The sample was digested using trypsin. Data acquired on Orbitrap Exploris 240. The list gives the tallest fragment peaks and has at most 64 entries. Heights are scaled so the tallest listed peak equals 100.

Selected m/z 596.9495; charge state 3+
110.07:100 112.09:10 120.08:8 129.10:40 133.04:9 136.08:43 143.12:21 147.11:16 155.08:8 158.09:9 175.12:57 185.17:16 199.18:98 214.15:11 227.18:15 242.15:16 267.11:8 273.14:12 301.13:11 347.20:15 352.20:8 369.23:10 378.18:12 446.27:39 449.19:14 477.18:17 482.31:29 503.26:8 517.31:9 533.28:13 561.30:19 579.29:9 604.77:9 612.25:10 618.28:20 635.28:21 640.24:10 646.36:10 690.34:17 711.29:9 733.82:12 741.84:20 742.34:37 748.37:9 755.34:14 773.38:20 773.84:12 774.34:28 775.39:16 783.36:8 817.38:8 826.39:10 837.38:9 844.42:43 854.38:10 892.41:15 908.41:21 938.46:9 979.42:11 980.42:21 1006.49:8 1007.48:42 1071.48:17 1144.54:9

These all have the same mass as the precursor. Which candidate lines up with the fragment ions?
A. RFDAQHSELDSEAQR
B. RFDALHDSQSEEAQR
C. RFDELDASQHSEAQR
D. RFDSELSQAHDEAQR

Answer D: RFDSELSQAHDEAQR. Match counts for b and y ions: 4 for A, 2 for B, 2 for C and 8 for D.

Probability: 99%
Matched peaks:
  110.07 immonium H
  112.09 immonium R-17
  120.08 immonium F
  158.09 y1-17
  175.12 y1
  301.13 y5-17^2+
  378.18 y6^2+
  503.26 y4
  618.28 y5
  635.28 b5
  748.37 b6
  755.34 y6
  817.38 b7-18
  826.39 y7